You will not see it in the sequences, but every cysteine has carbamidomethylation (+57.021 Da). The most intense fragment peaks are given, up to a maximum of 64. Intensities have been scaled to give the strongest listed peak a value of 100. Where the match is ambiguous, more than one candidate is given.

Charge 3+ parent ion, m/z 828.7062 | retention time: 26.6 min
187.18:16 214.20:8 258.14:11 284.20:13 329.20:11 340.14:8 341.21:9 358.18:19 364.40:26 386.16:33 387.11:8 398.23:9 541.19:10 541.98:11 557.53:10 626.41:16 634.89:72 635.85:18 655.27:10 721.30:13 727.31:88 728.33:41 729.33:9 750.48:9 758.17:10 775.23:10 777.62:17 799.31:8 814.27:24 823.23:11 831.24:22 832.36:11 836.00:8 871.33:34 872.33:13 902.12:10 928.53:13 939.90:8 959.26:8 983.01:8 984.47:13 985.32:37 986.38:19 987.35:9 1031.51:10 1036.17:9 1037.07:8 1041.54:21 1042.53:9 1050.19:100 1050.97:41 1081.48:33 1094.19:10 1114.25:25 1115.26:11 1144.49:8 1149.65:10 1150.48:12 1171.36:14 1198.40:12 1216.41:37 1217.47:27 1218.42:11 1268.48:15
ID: GEAGAP(ox)GVKGESGSP(ox)GENGSP(ox)GPMGPR, 0.65; or other, 0.35
Interpreted peaks: b2 187.18; b3 258.14; y3 329.20; b5 386.16; b5 isotope 387.11; b8 655.27; y7 727.31; y7 isotope 728.33; b17++ 750.48; y16++ 758.17; y8 814.27; b19++ 836.00; y9 871.33; y9 isotope 872.33; y10 985.32; y10 isotope 986.38; y22++ 1050.19; y24++ or y11 1114.25; y25++ 1149.65; y12 1171.36

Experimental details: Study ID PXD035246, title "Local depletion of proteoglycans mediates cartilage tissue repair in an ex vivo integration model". In terms of species, the sample is from Sus scrofa domesticus. Conditions of this sample: material: articular cartilage explant; medium: SILAC DMEM with 10% dialyzed FBS, heavy arginine and lysine. Protease used: trypsin. Fragmentation was carried out by HCD, with Orbitrap Fusion Lumos as the instrument. MS2 resolution: low (0.5 m/z tolerance).